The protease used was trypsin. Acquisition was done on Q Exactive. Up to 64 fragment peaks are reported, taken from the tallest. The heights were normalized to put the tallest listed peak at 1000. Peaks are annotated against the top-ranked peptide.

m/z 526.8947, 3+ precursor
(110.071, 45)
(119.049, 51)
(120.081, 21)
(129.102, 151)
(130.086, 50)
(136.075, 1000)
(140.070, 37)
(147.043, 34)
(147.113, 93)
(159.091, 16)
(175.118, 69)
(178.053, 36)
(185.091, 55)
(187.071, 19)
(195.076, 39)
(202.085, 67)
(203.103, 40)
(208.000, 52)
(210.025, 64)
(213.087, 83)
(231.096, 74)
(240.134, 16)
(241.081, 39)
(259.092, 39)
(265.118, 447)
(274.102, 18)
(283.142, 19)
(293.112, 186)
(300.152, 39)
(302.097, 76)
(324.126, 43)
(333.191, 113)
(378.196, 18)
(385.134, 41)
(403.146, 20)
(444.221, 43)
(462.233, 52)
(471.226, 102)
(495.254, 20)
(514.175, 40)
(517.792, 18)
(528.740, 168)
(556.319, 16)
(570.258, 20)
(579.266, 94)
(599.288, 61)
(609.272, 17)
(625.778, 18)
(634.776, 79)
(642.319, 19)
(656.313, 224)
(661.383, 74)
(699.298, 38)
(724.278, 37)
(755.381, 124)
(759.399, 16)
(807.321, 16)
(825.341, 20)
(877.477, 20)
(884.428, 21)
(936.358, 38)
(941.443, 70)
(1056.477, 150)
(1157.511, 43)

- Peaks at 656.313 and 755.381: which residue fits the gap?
  They sit 99.068 apart, and that matches valine (V) (residue mass 99.068).

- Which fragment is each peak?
  110.071 immonium H, 129.102 y1-H2O, 130.086 y1-NH3, 136.075 immonium Y, 147.113 y1, 159.091 immonium W, 187.071 int(GE), 203.103 int(ET-CO), 213.087 int(ET-H2O), 231.096 int(ET), 241.081 int(EE-H2O), 259.092 int(EE), 265.118 a2, 274.102 int(TDG), 293.112 b2, 300.152 y4 2+, 302.097 int(DGE), 333.191 y2, 378.196 y6 2+, 403.146 int(ETDG), 444.221 y3-H2O, 462.233 y3, 471.226 y8 2+, 528.740 y9 2+, 570.258 y10-H2O 2+, 579.266 y10 2+, 599.288 y4, 634.776 y11-H2O 2+, 656.313 y5, 699.298 y12-H2O 2+, 755.381 y6, 884.428 y7, 941.443 y8, 1056.477 y9, 1157.511 y10

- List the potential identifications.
  YEETDGEVGHEWK
How sure: confident, 99%

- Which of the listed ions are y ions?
  y1, y2, y3, y4, y5, y6, y7, y8, y9 and y10.

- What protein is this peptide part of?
  Nitroreductase (RAM_35585, A0A9R0P3I8), residues 11 to 23.

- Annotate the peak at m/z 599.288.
  Identity of m/z 599.288: y4 - the last 4 residues (HEWK), charge 1+.

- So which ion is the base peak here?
  The ion observed at m/z 136.075 is immonium Y. It represents the immonium ion of tyrosine.